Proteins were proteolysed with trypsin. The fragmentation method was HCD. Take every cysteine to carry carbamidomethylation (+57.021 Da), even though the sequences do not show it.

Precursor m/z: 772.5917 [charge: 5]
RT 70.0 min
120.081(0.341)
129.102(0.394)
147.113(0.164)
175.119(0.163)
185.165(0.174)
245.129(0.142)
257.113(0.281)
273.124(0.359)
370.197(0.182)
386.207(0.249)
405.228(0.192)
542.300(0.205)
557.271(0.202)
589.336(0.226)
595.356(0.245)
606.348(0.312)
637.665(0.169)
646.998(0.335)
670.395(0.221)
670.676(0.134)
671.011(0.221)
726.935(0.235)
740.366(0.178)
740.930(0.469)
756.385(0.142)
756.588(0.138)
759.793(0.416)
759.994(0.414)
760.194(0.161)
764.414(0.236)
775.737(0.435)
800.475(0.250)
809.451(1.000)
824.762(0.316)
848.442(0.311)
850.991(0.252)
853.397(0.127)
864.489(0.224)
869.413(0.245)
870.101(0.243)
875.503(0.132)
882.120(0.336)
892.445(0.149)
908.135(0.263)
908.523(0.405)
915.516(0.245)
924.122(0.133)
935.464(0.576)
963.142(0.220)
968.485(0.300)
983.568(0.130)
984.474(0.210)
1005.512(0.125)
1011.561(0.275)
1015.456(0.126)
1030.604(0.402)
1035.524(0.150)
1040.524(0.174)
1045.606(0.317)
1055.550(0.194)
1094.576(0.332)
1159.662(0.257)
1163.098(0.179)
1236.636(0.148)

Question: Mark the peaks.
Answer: 175.119 -> y1 | 542.300 -> y8^2+ | 606.348 -> y9^2+ | 670.395 -> y10^2+ | 726.935 -> y11^2+ | 800.475 -> y12^2+ | 850.991 -> y13^2+ | 915.516 -> y14^2+ | 1094.576 -> y17^2+ | 1163.098 -> y18^2+ | 775.737 -> y18^3+ | 1236.636 -> y19^2+ | 824.762 -> y19^3+ | 848.442 -> y20^3+ | 882.120 -> y21^3+ | 935.464 -> y22^3+ | 984.474 -> y23^3+ | 595.356 -> b5 | 809.451 -> b7 | 405.228 -> b7^2+ | 908.523 -> b8 | 1055.550 -> b9 | 1015.456 -> b17^2+ | 185.165 -> a2 | 759.793 -> precursor-64^5+ | 120.081 -> immonium F | 759.994 -> precursor-64^5+ isotope | 760.194 -> precursor-64^5+ 2nd isotope

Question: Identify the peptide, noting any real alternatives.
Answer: LVRPEVDVM(ox)CTAFHDNEETFLKKYLYEIARR, 0.99

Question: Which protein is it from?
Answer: Albumin (ALB, P02768), residues 139 to 169.